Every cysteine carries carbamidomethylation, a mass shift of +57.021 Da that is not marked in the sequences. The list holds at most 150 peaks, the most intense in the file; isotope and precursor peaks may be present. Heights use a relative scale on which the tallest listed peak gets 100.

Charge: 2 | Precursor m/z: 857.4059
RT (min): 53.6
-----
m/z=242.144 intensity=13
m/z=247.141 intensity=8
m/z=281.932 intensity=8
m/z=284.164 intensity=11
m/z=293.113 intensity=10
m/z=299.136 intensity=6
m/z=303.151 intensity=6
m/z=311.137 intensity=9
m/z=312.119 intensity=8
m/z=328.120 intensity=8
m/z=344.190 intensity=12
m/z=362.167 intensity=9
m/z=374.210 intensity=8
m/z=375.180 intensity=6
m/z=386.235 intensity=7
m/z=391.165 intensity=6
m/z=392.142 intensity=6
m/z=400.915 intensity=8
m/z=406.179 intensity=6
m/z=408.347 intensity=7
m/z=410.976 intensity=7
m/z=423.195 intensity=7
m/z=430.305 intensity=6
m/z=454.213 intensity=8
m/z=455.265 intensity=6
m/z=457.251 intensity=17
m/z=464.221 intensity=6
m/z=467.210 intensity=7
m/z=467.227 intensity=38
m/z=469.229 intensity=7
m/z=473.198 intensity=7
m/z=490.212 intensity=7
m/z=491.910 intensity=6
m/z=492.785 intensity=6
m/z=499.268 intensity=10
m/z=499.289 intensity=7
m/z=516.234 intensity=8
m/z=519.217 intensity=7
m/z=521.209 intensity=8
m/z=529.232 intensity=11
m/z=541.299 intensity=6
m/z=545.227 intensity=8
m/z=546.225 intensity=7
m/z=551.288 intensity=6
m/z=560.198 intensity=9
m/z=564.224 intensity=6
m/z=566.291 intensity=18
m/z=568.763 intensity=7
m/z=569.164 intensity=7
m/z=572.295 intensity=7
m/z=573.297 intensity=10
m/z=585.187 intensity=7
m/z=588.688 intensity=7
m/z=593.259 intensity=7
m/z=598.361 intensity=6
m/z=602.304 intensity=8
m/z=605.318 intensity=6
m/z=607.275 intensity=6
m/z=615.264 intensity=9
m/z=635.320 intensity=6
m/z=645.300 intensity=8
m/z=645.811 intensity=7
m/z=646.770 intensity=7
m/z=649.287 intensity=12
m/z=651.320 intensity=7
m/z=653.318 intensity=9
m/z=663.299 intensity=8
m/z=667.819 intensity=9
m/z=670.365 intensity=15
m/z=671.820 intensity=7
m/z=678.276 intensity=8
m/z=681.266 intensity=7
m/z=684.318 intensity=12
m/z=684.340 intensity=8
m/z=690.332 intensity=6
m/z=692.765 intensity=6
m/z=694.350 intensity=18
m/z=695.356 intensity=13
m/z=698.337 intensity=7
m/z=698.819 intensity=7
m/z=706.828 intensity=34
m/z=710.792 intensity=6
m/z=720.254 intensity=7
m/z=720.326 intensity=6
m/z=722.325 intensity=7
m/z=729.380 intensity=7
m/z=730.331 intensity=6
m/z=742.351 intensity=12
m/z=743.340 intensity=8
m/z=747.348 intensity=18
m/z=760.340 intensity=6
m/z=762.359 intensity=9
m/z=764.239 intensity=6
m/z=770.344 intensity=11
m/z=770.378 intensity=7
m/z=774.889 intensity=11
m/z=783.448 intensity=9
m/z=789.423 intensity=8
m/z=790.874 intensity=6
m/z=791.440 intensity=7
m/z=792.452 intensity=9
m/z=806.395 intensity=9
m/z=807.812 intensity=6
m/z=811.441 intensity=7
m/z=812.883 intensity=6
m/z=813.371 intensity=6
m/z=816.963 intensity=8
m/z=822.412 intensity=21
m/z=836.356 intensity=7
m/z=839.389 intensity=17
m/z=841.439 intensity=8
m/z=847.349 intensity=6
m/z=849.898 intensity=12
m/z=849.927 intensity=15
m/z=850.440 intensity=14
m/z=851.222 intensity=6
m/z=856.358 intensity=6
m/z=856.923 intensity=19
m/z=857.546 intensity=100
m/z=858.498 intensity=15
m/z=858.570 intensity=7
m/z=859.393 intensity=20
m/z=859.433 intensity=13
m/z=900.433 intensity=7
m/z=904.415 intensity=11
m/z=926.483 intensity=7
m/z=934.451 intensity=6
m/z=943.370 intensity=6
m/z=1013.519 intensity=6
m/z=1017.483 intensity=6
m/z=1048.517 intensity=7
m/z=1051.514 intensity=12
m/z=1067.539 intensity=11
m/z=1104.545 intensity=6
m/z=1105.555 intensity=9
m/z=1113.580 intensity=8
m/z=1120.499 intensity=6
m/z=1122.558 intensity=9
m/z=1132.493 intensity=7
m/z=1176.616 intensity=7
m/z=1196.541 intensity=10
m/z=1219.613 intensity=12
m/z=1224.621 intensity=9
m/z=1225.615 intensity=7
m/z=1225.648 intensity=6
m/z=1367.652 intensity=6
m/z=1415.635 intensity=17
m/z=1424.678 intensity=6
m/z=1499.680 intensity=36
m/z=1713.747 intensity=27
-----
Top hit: VFDETATQQQVYER, probability 99%
Modifications: none | Molecular formula: C74H112N20O27 | Mass error: -1.9 ppm | Cleavages seen: 8 of 13 | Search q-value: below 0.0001 | From protein: Kinesin-like protein 5 (klp5, O14343) | Location: 110-123 | Taxon: Schizosaccharomyces pombe | Measured neutral mass: 1712.797 Da | Order taken from the database: V1-F2, E4-T5, T7-Q8, Y12-R14
Fragment matches: [(247.141, "b2"), (362.167, "b3"), (467.227, "y3"), (473.198, "b4-H2O"), (566.291, "y4"), (645.300, "b6-H2O"), (663.299, "b6"), (667.819, "y11-H2O++"), (694.350, "y5"), (695.356, "y5 iso1"), (822.412, "y6"), (1051.514, "y8"), (1104.545, "y9-H2O"), (1122.558, "y9")]

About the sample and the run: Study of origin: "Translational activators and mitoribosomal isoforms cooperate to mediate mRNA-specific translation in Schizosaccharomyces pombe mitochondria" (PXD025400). Source organism: Schizosaccharomyces pombe 927. Sample conditions: material: mitochondria; extract: anti-cMyc immunoprecipitate. Proteins were digested with trypsin. These spectra were measured on timsTOF Pro.